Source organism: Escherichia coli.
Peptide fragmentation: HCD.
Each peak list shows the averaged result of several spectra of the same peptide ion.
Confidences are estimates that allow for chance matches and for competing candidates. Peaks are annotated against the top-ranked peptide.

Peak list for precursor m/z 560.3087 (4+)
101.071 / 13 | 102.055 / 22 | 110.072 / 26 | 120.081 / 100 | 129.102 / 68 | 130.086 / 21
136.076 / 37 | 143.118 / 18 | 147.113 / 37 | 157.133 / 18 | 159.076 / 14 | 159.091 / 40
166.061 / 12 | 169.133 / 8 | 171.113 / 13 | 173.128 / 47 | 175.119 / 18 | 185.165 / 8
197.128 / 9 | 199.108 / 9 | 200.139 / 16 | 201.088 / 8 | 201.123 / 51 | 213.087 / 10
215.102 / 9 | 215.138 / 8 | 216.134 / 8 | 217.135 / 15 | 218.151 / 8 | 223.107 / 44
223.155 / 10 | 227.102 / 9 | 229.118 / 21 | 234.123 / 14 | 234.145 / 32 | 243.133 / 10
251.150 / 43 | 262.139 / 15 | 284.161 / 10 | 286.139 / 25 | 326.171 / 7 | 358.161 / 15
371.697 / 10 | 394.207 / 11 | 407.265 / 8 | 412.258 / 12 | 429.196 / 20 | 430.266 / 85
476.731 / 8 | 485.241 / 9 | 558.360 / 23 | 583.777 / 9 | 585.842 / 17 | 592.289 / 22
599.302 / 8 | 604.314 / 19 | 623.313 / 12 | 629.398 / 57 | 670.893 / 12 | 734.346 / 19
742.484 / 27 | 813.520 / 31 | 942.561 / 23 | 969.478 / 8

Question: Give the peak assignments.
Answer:
imm(Q)	101.07
imm(E)	102.06
imm(H)	110.07
imm(F)	120.08
y1-H2O	129.10
y1-NH3	130.09
int(AV-CO)	143.12
y1	147.11
int(PV-CO)	169.13
int(AV)	171.11
int(PV)	197.13
int(AK)	200.14
int(EA)	201.09
int(DI-CO)	201.12
int(VD)	215.10
int(IE-CO)	215.14
y2-H2O	216.13
a2	223.16
int(DI)	229.12
y2	234.15
int(IE)	243.13
b2	251.15
int(PVS)	284.16
int(AVD)	286.14
int(DIE)	358.16
y8(2+)	407.27
y4-H2O	412.26
int(DIEA)	429.20
y4	430.27
b8-NH3(2+)	476.73
b8(2+)	485.24
y5	558.36
b10-NH3(2+)	583.78
y11(2+)	585.84
b10(2+)	592.29
b5	623.31
y6	629.40
y13(2+)	670.89
y7	742.48
y8	813.52
y9	942.56
b8	969.48

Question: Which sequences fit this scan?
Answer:
1. LHKEDFQAVDIEAIAKPVSK (99%)

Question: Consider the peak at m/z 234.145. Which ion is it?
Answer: m/z 234.145: y2, the last 2 residues (SK), charge 1+.